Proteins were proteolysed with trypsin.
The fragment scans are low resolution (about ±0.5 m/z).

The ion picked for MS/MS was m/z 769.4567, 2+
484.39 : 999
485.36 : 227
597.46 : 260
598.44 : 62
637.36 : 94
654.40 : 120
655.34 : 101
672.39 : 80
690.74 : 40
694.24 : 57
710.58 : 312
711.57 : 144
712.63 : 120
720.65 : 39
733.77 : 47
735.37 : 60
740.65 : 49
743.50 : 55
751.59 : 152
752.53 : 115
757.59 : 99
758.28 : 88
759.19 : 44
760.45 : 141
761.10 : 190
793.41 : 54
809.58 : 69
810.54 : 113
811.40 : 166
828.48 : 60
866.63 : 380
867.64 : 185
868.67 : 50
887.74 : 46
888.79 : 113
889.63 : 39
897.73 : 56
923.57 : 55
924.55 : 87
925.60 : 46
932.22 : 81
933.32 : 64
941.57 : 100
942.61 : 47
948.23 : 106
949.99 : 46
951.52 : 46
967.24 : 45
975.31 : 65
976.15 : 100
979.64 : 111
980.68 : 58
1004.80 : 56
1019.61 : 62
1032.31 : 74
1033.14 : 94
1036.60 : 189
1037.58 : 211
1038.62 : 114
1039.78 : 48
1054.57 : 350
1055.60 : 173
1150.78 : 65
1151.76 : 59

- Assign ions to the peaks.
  {"484.39": "y4", "597.46": "y5", "710.58": "y6", "809.58": "y7", "866.63": "y8", "979.64": "y9", "1150.78": "y11", "672.39": "b8", "828.48": "b10", "941.57": "b11", "1054.57": "b12", "654.40": "b8-H2O", "810.54": "b10-H2O", "811.40": "b10-NH3", "923.57": "b11-H2O", "924.55": "b11-NH3", "1036.60": "b12-H2O", "1037.58": "b12-NH3", "760.45": "prec-H2O²⁺", "485.36": "y4 isotope", "598.44": "y5 isotope", "711.57": "y6 isotope", "867.64": "y8 isotope", "925.60": "b11-NH3 isotope", "942.61": "b11 isotope", "980.68": "y9 isotope", "1038.62": "b12-NH3 isotope", "1055.60": "b12 isotope"}

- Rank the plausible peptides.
  ASGTAGNLGVLIPVIR [99%]